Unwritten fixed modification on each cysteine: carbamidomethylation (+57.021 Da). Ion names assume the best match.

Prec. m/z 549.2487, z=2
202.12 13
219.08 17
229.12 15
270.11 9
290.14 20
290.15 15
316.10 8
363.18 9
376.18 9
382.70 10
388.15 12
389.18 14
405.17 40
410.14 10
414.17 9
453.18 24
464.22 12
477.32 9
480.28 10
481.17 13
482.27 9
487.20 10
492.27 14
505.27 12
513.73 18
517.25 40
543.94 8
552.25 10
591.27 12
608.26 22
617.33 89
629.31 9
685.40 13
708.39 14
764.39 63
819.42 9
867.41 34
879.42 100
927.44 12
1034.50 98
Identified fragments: y2 (290.15), y3 (405.17), y5 (617.33), y6 (764.39), y6²⁺ (382.70), y7 (879.42), y8²⁺ (513.73), b2 (219.08), b4 (481.17), y3-NH3 (388.15), b3-CH4SO (270.11), a4 (453.18), parent-CH4SO²⁺ (517.25), internal LD (229.12), internal M(ox)DF (410.14)
Proposed peptide: AM(ox)DFVLDDR
Confidence: very strong, 99%
PTMs: oxidation on M2; Precursor mass error: -2.8 ppm; Matched intensity: 54%; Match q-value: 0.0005; Protein: Inclusion body clearance protein IML2 (IML2, P47031); Taxon: Saccharomyces cerevisiae; Measured neutral mass: 1096.483 Da; Order not shown by the fragments: V5-L6, D8-R9

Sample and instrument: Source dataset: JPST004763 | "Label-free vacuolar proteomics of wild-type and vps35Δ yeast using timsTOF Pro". The sample comes from Saccharomyces cerevisiae. Experimental condition: strain: BY4741; material: isolated vacuoles; genotype: wild type; time: stationary phase. Digestion enzyme: trypsin. The experiment used timsTOF Pro as its mass spectrometer.